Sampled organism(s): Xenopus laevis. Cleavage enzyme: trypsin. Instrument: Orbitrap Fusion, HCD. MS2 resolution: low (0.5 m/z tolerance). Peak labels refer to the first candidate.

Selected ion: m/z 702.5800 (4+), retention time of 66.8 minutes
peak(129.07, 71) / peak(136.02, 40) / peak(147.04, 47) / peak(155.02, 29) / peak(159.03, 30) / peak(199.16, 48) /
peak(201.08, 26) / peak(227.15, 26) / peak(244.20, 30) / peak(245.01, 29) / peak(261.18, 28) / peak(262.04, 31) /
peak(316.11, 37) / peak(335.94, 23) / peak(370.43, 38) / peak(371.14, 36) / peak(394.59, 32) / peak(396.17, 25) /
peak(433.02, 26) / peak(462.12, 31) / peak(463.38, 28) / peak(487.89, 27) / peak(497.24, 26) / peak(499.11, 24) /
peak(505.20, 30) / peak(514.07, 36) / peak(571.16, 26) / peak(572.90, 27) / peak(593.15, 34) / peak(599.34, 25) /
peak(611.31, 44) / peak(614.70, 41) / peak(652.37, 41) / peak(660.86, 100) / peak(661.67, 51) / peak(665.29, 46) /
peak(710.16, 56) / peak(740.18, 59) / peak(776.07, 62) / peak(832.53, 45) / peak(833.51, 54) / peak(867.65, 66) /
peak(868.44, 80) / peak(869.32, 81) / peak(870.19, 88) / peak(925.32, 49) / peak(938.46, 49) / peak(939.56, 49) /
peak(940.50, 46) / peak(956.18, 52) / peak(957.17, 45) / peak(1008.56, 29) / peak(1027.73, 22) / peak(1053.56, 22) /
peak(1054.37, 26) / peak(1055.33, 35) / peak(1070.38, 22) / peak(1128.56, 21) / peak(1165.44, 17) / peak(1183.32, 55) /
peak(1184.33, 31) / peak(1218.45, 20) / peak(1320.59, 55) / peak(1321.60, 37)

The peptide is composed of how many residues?
It has 25 residues.

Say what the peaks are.
y1: 147.04
y2: 262.04
y4: 462.12
y5: 593.15
y8: 925.32
y8^2: 463.38
y9: 1054.37
y10: 1183.32
y11: 1320.59
y11^2: 660.86
y12^2: 710.16
y13^2: 776.07
y14^2: 832.53
y15^2: 867.65
b2: 201.08
b9^2: 487.89
b11^2: 572.90
y1-H2O: 129.07
y10-H2O: 1165.44
b5-H2O: 497.24
y10 isotope: 1184.33
y11 isotope: 1321.60

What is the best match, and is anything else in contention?
EAGTRNEESVALMVHEEFGQMSLDK
Assignment confidence: 0.99

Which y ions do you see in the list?
y1, y2, y4, y5, y8, y9, y10, y11, y12, y13, y14 and y15.

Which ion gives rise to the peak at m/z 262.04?
m/z 262.04, ion y2, the last 2 residues (DK), charge 1+.